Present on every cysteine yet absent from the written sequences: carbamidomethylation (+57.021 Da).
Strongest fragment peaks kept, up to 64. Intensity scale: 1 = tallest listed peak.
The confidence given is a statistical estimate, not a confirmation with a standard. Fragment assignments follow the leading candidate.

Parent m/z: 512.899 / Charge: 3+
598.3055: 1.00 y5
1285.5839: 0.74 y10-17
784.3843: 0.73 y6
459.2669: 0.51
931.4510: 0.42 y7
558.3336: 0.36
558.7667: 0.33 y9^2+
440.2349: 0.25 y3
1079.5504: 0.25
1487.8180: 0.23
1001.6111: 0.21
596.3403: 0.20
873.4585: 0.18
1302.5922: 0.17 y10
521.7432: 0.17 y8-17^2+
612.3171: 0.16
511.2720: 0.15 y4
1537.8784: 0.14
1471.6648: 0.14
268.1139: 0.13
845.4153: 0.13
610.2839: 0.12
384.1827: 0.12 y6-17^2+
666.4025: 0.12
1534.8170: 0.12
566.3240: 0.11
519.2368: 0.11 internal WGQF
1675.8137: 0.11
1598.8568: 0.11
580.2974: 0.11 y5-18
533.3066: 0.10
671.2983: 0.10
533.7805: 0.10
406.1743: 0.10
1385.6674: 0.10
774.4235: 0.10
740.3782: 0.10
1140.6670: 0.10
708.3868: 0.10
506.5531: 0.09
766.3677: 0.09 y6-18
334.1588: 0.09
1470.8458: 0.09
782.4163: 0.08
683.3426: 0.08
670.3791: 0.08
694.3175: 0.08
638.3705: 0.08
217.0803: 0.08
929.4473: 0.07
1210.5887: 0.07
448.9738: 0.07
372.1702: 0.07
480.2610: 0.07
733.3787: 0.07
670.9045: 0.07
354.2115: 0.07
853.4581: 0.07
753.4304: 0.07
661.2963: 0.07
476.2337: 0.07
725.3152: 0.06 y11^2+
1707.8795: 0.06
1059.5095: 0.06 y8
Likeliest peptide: SM[+15.9949]WGQFWSAHQR
Probability: 0.99
Also possible: nothing close
Modified residues: oxidation on M2 | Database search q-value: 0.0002 | Precursor neutral mass: 1535.675 Da | Order taken from the database: H10-R12

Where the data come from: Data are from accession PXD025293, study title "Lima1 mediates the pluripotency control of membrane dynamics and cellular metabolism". Sample origin: Mus musculus. Conditions of this sample: treatment: proximity-dependent biotinylation of Lima1 interactors; extract: anti-biotin antibody enrichment of biotinylated peptides. The protein sample was treated with trypsin for digestion. Instrument of acquisition: timsTOF Pro. The peak lists were processed by MaxQuant, which moves fragments of known charge to their 1+ m/z.